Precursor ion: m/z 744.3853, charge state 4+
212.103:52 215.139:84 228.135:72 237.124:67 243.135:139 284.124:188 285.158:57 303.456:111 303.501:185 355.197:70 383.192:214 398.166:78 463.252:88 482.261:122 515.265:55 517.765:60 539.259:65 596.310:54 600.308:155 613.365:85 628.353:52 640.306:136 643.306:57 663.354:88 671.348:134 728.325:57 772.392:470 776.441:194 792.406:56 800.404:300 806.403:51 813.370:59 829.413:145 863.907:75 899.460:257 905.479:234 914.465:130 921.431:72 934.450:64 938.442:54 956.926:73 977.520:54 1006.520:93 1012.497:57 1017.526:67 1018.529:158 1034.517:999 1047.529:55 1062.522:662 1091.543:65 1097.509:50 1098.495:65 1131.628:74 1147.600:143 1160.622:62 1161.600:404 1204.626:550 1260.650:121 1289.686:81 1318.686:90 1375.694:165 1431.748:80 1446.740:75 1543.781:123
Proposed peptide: LIRETYEEIGLNPADVVYVEAHGTGTK (prob. 99%)
Mods: none | Elemental formula: C132H208N34O44 | Calculated mass: 2973.5084 Da | Share of listed intensity explained: 72% | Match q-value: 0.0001
Labelled peaks:
212.103 52 internal NP
215.139 84 internal EI-CO
228.135 72 internal LN
237.124 67 n/a
243.135 139 internal EI
284.124 188 internal PAD
285.158 57 internal GLN
303.456 111 n/a
303.501 185 n/a
355.197 70 n/a
383.192 214 internal PADV
398.166 78 internal NPAD
463.252 88 y5
482.261 122 internal PADVV
515.265 55 y15+++
517.765 60 b8++
539.259 65 n/a
596.310 54 n/a
600.308 155 y6
613.365 85 b5
628.353 52 n/a
640.306 136 n/a
643.306 57 n/a
663.354 88 n/a
671.348 134 y7
728.325 57 n/a
772.392 470 y15++
776.441 194 b6
792.406 56 n/a
800.404 300 n/a
806.403 51 n/a
813.370 59 n/a
829.413 145 y16++
863.907 75 n/a
899.460 257 y9
905.479 234 b7
914.465 130 y18++
921.431 72 n/a
934.450 64 n/a
938.442 54 n/a
956.926 73 n/a
977.520 54 n/a
1006.520 93 a8
1012.497 57 n/a
1017.526 67 n/a
1018.529 158 n/a
1034.517 999 b8
1047.529 55 n/a
1062.522 662 y10
1091.543 65 y21-NH3++
1097.509 50 n/a
1098.495 65 n/a
1131.628 74 n/a
1147.600 143 b9
1160.622 62 n/a
1161.600 404 y11
1204.626 550 b10
1260.650 121 y12
1289.686 81 n/a
1318.686 90 n/a
1375.694 165 y13
1431.748 80 b12
1446.740 75 y14
1543.781 123 y15

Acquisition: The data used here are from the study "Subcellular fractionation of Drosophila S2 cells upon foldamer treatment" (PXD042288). The sample comes from Drosophila melanogaster. Cells were separated with a subcellular protein fractionation kit with an adapted MNase step, then digested by iST with SP3. Peptides were run on nanoLC C18 with a 50-min gradient and DDA on a Q Exactive HF or Orbitrap Exploris 480. Experimental condition: material: cultured cells; medium: Schneider's Drosophila medium; time: 48 h. Protease for the digest: trypsin. Tandem mass spectra were obtained on Q Exactive HF by means of HCD fragmentation.